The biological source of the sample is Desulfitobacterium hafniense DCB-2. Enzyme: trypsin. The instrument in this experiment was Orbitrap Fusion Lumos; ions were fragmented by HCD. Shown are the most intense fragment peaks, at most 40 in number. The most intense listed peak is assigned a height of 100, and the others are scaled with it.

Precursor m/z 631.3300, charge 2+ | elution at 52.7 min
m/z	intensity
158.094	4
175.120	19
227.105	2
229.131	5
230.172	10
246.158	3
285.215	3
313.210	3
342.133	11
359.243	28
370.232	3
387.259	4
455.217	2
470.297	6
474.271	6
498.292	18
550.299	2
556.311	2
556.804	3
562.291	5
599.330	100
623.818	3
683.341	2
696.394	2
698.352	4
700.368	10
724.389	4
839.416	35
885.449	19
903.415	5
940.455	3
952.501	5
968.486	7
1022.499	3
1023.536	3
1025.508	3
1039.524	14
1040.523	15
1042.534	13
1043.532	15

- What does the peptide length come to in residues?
  Number of residues: 9.

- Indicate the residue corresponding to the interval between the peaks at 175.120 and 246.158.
  For a gap of 71.038, the match is alanine (A), with residue mass 71.037.

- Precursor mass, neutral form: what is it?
  Subtract 1.00728 from the m/z and multiply the result by 2: 1260.645 Da.

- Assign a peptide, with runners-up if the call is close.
  [+229.1629]-M[+15.9949]GQPEDIAR, very high, 99%

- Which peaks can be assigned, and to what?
  y1: 175.120
y2: 246.158
y3: 359.243
y4: 474.271
y6: 700.368
y8: 885.449
b3: 562.291
b6: 903.415
y1-NH3: 158.094
y2-NH3: 229.131
y6-NH3: 683.341
b2-CH4SO: 370.232
b3-CH4SO: 498.292
b5-CH4SO: 724.389
b6-CH4SO: 839.416
b7-CH4SO: 952.501
b8-CH4SO: 1023.536
parent-CH4SO++: 599.330
internal-PED: 342.133
internal-PEDI: 455.217
intact tag: 230.172

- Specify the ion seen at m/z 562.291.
  m/z 562.291 = b3; the first 3 residues (MGQ), charge 1+.

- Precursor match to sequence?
  From the calculated m/z, 631.3240, an error of +9.4 ppm follows.

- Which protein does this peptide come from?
  3-oxoacyl-[acyl-carrier-protein] reductase (Dhaf_3817, B8FRS3), residues 213 to 221.